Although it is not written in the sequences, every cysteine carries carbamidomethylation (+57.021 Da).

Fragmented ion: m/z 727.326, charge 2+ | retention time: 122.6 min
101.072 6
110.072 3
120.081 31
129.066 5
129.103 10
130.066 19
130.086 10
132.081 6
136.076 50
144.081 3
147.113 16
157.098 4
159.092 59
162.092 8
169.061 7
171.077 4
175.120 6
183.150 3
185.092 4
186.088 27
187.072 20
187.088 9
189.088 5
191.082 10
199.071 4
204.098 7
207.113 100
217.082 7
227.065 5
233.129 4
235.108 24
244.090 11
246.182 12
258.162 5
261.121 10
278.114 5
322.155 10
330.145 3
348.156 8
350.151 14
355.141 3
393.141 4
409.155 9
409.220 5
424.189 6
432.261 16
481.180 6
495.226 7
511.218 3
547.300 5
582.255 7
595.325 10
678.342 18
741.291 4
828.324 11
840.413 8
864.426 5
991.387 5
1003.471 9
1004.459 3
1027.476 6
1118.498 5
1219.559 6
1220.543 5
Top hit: SFTDYNMYWVK
Probability: 99%
Chemical formula: C69H92N14O19S | Share of listed intensity explained: 58% | Bond coverage: 8 of 10 | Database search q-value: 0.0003 | Precursor neutral mass: 1452.637 Da | Termini: one end was not made by the enzyme | Stretches of unproven order: S1-F2, N6-M7
Ions assigned: a2 (207.113), immonium W (159.092), immonium Y (136.076), immonium F (120.081), b2 (235.108), y1 (147.113), y3 (432.261), internal YW (350.151), y2 (246.182), internal YW-CO (322.155), y4 (595.325), y1-NH3 (130.086), y1-H2O (129.103), internal YNM (409.155), y7 (1003.471), y6 (840.413), internal TD (217.082), internal YN (278.114), y8 (1118.498), internal TD-CO (189.088), internal TD-H2O (199.071), internal DYN (393.141)

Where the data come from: Protease used: trypsin. Which instrument and fragmentation? Q Exactive HF and HCD.